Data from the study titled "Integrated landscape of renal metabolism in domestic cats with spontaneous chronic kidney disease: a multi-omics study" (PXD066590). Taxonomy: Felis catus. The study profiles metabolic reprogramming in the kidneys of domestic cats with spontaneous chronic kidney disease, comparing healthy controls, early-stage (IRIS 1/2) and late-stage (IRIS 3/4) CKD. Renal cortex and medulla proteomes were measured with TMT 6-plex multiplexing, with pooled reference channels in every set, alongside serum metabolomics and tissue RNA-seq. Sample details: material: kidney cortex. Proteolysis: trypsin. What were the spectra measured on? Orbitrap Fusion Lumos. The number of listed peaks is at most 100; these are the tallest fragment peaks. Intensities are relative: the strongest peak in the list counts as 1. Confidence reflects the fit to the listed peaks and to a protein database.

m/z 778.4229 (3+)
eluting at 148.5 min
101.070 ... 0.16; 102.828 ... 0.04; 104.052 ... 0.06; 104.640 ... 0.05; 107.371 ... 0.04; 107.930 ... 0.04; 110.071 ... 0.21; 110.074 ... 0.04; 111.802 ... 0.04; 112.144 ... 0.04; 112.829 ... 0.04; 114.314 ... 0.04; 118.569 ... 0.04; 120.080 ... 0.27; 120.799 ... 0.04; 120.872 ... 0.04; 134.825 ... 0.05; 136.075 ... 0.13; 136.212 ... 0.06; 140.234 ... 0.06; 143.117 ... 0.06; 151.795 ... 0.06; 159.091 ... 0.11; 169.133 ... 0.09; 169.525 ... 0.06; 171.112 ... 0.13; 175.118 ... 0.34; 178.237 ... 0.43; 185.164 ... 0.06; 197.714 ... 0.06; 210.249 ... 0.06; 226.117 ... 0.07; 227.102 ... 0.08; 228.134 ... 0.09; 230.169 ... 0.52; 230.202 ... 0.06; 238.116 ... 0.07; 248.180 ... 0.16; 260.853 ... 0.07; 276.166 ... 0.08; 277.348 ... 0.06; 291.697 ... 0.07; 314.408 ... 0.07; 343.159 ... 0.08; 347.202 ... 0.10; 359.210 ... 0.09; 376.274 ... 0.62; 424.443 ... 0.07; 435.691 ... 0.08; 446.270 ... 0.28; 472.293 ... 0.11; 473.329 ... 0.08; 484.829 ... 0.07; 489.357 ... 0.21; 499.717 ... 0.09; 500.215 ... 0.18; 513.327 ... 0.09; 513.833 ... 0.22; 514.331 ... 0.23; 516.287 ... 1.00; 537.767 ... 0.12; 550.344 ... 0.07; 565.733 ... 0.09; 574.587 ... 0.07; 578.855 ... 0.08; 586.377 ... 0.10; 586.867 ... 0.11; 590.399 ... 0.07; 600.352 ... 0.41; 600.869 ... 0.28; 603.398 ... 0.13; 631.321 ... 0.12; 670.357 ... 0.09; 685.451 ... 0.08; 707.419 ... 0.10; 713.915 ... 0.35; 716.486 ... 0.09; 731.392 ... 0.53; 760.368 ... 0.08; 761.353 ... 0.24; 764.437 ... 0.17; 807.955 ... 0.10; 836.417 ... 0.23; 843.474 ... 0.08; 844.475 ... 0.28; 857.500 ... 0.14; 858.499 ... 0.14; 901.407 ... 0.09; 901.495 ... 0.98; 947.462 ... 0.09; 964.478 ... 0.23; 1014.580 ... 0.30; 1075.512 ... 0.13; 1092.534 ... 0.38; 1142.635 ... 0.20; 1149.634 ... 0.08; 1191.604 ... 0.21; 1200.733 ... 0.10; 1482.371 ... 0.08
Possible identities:
1. [TMT6plex]-ELQMLGLQVQQFQDVATR 0.99
Error: +2.4 ppm | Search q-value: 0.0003 | Taxon: Felis catus | Measured neutral mass: 2332.247 Da
Fragment ions: {"b6+": 901.495, "b4+": 731.392, "whole tag": 230.169, "b3+": 600.352, "y9+": 1092.534, "y1+": 175.118, "b7+": 1014.580, "y4+": 446.270, "b5+": 844.475, "Imm-F": 120.080, "y7+": 836.417, "y8+": 964.478, "y10+": 1191.604, "b8+": 1142.635, "Imm-Q": 101.070, "y9-NH3+": 1075.512, "y9-H2O++": 537.767, "b2+": 472.293, "y3+": 347.202, "b1+": 359.210, "int QDV": 343.159, "y2+": 276.166, "Imm-M": 104.052}